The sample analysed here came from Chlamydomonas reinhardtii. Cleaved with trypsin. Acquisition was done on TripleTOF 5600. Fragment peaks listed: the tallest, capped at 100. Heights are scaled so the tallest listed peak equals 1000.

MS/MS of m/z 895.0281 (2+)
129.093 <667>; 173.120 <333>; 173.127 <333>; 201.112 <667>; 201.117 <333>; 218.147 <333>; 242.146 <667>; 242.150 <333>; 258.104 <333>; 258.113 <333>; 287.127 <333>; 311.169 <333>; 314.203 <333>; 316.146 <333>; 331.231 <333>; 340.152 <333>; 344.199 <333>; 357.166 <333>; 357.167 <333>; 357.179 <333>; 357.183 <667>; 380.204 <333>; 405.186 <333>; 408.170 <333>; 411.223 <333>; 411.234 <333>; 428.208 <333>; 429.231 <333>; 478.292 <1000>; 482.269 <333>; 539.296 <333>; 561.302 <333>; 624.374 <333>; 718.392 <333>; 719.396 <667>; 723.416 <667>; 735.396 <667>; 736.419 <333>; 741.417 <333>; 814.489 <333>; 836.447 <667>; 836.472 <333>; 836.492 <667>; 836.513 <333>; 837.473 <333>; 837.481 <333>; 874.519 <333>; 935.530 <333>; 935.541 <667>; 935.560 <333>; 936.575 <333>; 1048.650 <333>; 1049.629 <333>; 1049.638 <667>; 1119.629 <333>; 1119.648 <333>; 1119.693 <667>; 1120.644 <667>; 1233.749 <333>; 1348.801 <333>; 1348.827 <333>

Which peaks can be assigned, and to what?
m/z 218.147: y2 +AK
m/z 331.231: y3 +I
m/z 478.292: y4 +F
m/z 735.396: y7 +GAE
m/z 836.447: y8 +T
m/z 935.530: y9 +V
m/z 1119.648: y11 +AI
m/z 314.203: b3 +SLL
m/z 741.417: b7
m/z 723.416: b7-18
m/z 836.492: b8-18
m/z 837.473: b8-17
m/z 935.560: b9-18
m/z 173.127: a2
m/z 428.208: QDIA internal

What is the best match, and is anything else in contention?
{"SLLQDIAIVTGAEFIAK": "98%"}

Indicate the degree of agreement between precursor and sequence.
The theoretical value, m/z 895.0089, yields a relative error of +21.4 ppm.

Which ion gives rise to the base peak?
m/z 478.292 corresponds to y4, i.e. the last 4 residues (FIAK), charge 1+.

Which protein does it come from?
RuBisCO large subunit-binding protein subunit alpha, chloroplastic (Q42694), residues 320 to 336 (not unique: other genes encoding it, 1).

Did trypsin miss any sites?
No missed sites.